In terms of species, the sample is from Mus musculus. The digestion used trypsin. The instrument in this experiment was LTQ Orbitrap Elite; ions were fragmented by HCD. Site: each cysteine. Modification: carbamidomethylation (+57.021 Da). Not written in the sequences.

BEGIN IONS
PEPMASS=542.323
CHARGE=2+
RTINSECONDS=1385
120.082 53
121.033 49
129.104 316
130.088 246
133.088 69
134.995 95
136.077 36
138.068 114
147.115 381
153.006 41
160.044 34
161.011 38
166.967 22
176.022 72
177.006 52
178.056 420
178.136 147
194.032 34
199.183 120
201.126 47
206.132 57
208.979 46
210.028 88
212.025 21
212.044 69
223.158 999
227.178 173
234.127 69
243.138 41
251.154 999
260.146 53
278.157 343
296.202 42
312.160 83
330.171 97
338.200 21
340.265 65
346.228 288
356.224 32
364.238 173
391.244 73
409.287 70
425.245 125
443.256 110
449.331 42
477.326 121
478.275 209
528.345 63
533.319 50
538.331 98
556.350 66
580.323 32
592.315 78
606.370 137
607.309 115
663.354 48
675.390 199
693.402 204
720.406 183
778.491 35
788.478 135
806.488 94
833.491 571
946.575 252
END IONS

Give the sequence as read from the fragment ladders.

Precursor m/z 542.323, charge 2+, neutral mass 1082.631 Da.

The y ladder begins at 19.018 (water plus a proton) and is read from the C-terminus:
y1 147.115: +128.097 = K
y2 278.157: +131.042 = M
y3 391.244: +113.087 = L/I
y4 478.275: +87.031 = S
y6 720.406: +242.131 = maybe E + L/I, or K + N; order not shown
y7 833.491: +113.085 = L/I
y8 946.575: +113.084 = L/I
Between the last y ion and the whole peptide (MH+): 137.06 = H

The b series goes from the N-terminus, and its starting value is a proton (1.007):
b2 251.154: +250.147 = maybe H + L/I; order not shown
b3 364.238: +113.084 = L/I
b4 477.326: +113.088 = L/I
b5 606.370: +129.044 = E
b6 693.402: +87.032 = S
b7 806.488: +113.086 = L/I
Subtracting water and the last b ion from MH+: 259.14 = maybe K + M; order not shown

The matched peptide is HLLLESLMK, calculated mass 1082.616 Da. The steps do not tell L from I, so the letters chosen there are not shown by the ladders.

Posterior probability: 90%
Explained peaks: y1 = 147.12, y2 = 278.16, y3 = 391.24, y4 = 478.28, y6 = 720.41, y7 = 833.49, y8 = 946.58, b2 = 251.15, b3 = 364.24, b4 = 477.33, b5 = 606.37, b6 = 693.40, b7 = 806.49, y1-H2O = 129.10, y1-NH3 = 130.09, y2-H2O = 260.15, b3-H2O = 346.23, b6-H2O = 675.39, b6-H2O^2 = 338.20, b7-H2O = 788.48, a2 = 223.16, a4 = 449.33, a7 = 778.49, p-H2O^2 = 533.32, int. LL-CO = 199.18, int. SL = 201.13, int. LL = 227.18, int. LE = 243.14, int. LES-H2O = 312.16, int. LES = 330.17, int. LLL = 340.27, int. LLE = 356.22, int. LLES = 443.26